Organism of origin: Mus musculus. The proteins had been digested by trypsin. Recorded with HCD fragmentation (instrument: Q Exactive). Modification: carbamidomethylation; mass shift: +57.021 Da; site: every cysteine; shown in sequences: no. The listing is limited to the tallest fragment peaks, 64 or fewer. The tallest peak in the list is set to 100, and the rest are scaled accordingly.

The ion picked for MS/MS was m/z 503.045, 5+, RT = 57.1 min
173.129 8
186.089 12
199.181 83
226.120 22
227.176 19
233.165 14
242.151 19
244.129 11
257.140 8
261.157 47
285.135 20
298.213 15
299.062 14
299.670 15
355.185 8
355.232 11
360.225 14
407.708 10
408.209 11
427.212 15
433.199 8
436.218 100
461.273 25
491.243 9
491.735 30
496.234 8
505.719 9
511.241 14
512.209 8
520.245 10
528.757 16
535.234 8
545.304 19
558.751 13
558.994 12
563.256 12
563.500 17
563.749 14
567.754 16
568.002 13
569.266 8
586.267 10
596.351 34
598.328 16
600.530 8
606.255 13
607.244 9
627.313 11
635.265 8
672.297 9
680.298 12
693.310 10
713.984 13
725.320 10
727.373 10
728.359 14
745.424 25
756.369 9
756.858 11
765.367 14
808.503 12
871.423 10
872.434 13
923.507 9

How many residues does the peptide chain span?
The peptide is 22 residues long.

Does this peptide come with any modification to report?
No, there is none to report.

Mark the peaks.
- 261.16: y2 +NK
- 360.23: y3 +V
- 461.27: y4 +T
- 598.33: y5 +H
- 299.67: y5²⁺
- 727.37: y6 +E
- 407.71: y7²⁺ +S
- 871.42: y8 +G
- 436.22: y8²⁺
- 528.76: y10²⁺ +GQ
- 586.27: y11²⁺ +D
- 227.18: b2 +LI
- 355.23: b3 +Q
- 627.31: b10²⁺
- 756.86: b13²⁺ +SDG
- 244.13: y2-NH3
- 355.19: y6-H2O²⁺
- 427.21: y8-H2O²⁺
- 491.24: y9-H2O²⁺
- 491.74: y9-NH3²⁺
- 520.25: y10-NH3²⁺
- 693.31: y14-NH3²⁺
- 199.18: a2
- 186.09: internal GQ
- 242.15: internal IQ
- 257.14: internal FH-CO
- 285.14: internal FH
- 569.27: internal FHFH

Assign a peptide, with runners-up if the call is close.
LIQFHFHWGSSDGQGSEHTVNK (99%)

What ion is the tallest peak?
It is y8²⁺ at m/z 436.218: the last 8 residues (GSEHTVNK), charge 2+.

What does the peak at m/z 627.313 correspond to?
The peak at m/z 627.313 is b10²⁺: the first 10 residues (LIQFHFHWGS), charge 2+.